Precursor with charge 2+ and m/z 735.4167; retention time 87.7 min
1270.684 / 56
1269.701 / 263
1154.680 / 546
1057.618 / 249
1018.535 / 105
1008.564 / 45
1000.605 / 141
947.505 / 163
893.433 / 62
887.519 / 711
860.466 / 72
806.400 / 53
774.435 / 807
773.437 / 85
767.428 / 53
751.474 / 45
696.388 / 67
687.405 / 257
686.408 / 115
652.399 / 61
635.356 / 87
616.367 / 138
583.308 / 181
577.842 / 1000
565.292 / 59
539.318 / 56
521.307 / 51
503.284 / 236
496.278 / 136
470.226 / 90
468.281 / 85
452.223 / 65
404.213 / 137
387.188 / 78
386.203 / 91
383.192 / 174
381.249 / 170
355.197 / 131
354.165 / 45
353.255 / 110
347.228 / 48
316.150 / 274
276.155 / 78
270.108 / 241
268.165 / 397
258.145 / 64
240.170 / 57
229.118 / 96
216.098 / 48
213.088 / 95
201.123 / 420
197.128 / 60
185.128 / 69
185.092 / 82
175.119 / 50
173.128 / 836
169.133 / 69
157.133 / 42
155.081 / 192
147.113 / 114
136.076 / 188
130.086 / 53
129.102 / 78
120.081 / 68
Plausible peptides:
1) SIDPGLLSAIVQQ[+0.9840]K [confident, 98%]
Modified residues: deamidation on Q13
Chemical formula: C65H112N16O22
Monoisotopic mass: 1468.8137 Da
Share of listed intensity explained: 81%
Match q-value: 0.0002
Order not shown by the fragments: S1-I2
Fragment assignments:
1270.684 / 56 <?>
1269.701 / 263 <y12>
1154.680 / 546 <y11>
1057.618 / 249 <y10>
1018.535 / 105 <?>
1008.564 / 45 <?>
1000.605 / 141 <y9>
947.505 / 163 <?>
893.433 / 62 <?>
887.519 / 711 <y8>
860.466 / 72 <?>
806.400 / 53 <?>
774.435 / 807 <y7>
773.437 / 85 <?>
767.428 / 53 <?>
751.474 / 45 <?>
696.388 / 67 <b7>
687.405 / 257 <y6>
686.408 / 115 <?>
652.399 / 61 <?>
635.356 / 87 <y12(2+)>
616.367 / 138 <y5>
583.308 / 181 <b6>
577.842 / 1000 <y11(2+)>
565.292 / 59 <b6-18>
539.318 / 56 <internal-PGLLSA>
521.307 / 51 <?>
503.284 / 236 <y4>
496.278 / 136 <?>
470.226 / 90 <b5>
468.281 / 85 <internal-PGLLS>
452.223 / 65 <?>
404.213 / 137 <y3>
387.188 / 78 <y3-17>
386.203 / 91 <y3-18>
383.192 / 174 <internal-IDPG>
381.249 / 170 <internal-PGLL>
355.197 / 131 <?>
354.165 / 45 <?>
353.255 / 110 <?>
347.228 / 48 <?>
316.150 / 274 <b3>
276.155 / 78 <y2>
270.108 / 241 <internal-DPG>
268.165 / 397 <internal-PGL>
258.145 / 64 <y2-18>
240.170 / 57 <?>
229.118 / 96 <internal-ID>
216.098 / 48 <?>
213.088 / 95 <internal-DP>
201.123 / 420 <b2>
197.128 / 60 <?>
185.128 / 69 <internal-AI>
185.092 / 82 <internal-DP-28>
175.119 / 50 <?>
173.128 / 836 <a2>
169.133 / 69 <?>
157.133 / 42 <internal-AI-28>
155.081 / 192 <internal-PG>
147.113 / 114 <y1>
136.076 / 188 <?>
130.086 / 53 <y1-17>
129.102 / 78 <y1-18>
120.081 / 68 <?>

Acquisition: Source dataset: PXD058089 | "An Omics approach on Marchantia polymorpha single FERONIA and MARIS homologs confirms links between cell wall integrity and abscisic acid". The sample was obtained from Marchantia polymorpha. Experimental condition: run type: fraction series; material: thallus with rhizoids; pooled conditions: Tak-1, Tak-2, Mpfer-1, Mpmri-1; extract: strong cation exchange fractionation; fraction: SCX fraction 6. Proteolysis: trypsin. Measured on Q Exactive Plus (HCD).